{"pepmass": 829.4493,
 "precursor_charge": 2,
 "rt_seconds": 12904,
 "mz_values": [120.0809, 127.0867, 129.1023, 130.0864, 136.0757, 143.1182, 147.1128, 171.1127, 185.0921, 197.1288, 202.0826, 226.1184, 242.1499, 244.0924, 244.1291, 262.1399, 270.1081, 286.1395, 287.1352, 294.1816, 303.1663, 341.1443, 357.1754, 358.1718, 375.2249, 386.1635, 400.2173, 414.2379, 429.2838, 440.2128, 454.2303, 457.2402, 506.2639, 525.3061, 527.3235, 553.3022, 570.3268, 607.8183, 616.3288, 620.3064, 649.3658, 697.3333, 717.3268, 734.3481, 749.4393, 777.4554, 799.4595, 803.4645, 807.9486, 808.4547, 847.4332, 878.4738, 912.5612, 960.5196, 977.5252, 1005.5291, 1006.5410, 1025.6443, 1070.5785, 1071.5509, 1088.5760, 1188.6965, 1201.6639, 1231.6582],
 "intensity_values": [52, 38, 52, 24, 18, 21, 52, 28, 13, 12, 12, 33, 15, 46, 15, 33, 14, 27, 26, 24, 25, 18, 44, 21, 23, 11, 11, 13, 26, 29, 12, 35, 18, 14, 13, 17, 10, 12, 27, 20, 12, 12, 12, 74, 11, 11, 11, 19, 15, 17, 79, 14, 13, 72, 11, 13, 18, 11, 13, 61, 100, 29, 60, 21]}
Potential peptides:
- [Carbamyl]-VADKIQLINNMLDK, probability 55%
- VADK[Carbamyl]IQLINNMLDK, probability 45%
The peaks do not settle the modification site.
Protein match: Phosphoglycerate kinase 1 (PGK1, P00558) | Protein's organism: Homo sapiens
What each peak is (best match): y1-H2O 129.1023; y1-NH3 130.0864; y1 147.1128; IQ internal 242.1499; y2-H2O 244.1291; y2 262.1399; y3 375.2249; b4-NH3 440.2128; b4 457.2402; y4 506.2639; b5-NH3 553.3022; b5 570.3268; y5 620.3064; y6-NH3 717.3268; y6 734.3481; y7 847.4332; y8 960.5196; y9-NH3 1071.5509; y9 1088.5760; y10 1201.6639

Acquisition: Species: Homo sapiens. Sample conditions: material: high-grade serous ovarian tumour tissue; clinical group: high-grade serous ovarian cancer. Protein digestion was performed with trypsin. The technique used to fragment the peptides was HCD.